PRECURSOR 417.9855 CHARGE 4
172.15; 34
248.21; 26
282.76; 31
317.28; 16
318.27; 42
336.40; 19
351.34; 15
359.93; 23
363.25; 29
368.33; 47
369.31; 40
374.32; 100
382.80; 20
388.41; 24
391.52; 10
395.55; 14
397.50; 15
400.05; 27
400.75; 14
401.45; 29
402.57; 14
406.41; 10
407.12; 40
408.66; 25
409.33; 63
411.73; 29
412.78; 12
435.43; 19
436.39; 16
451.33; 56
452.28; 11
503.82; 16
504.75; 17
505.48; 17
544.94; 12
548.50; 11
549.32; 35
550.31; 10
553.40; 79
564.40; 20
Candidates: {"[TMTpro]-EDNHAPHLK[TMTpro]": 0.99}
Mods: a TMTpro tag on the N-terminus and a TMTpro tag on K9
Formula: C61[13C]14H119N17[15N]4O21
Mass error: -6.7 ppm
Share of listed intensity explained: 42%
Cleavages seen: 6 of 8
Residues whose order the peaks leave open: E1-D2, P6-H7
Marked peaks:
y2^2 282.76
y7^3 374.32
y4^2 400.05
b4^2 400.75
b8^3 407.12
y5^2 435.43
y1 451.33
y1+i 452.28
y6^2 503.82
b2 549.32
b2+i 550.31
b7^2 553.40
y2 564.40

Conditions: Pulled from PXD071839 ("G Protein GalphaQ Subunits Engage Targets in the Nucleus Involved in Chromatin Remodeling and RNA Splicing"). The sample material stems from Homo sapiens. The sample: strain: HEK293A; material: cells; extract: streptavidin pulldown of biotinylated proteins; multiplexed conditions: Galphaq(Q209L)-TurboID, Galphaq(wild type)-TurboID, TurboID-CaaX control. The proteins were cleaved with trypsin. The mass spectrometer used was Orbitrap Fusion, with CID as the fragmentation method. The fragment scans are low resolution (about ±0.5 m/z).